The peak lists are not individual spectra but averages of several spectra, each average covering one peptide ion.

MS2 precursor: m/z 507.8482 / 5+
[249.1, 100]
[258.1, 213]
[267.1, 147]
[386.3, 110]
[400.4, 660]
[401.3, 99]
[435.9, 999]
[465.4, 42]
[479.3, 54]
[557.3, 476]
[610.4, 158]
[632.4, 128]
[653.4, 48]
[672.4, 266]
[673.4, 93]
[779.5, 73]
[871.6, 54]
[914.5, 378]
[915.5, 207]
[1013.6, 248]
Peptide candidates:
1) HHPGQIEAAAIMEHVLEGSSYMK (prob. 90%)
Mods: none
Elemental formula: C110H171N31O34S2
Intensity explained: 79%
Bond coverage: 6 of 22
Residues whose order the peaks leave open: H1-Q5, I6-E7, A9-H14, L16-E17, G18-K23
Annotation: 435.9 (b8++), 400.4 (b7++), 557.3 (b5+), 914.5 (y8+), 672.4 (y6+), 1013.6 (y9+), 258.1 (b2-NH3+), 915.5 (y8+ iso1), 673.4 (y6+ iso1), 653.4 (b6-NH3+)

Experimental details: Sample species: Zea mays. Ion dissociation was performed by HCD. MS2 resolution: low (0.5 m/z tolerance).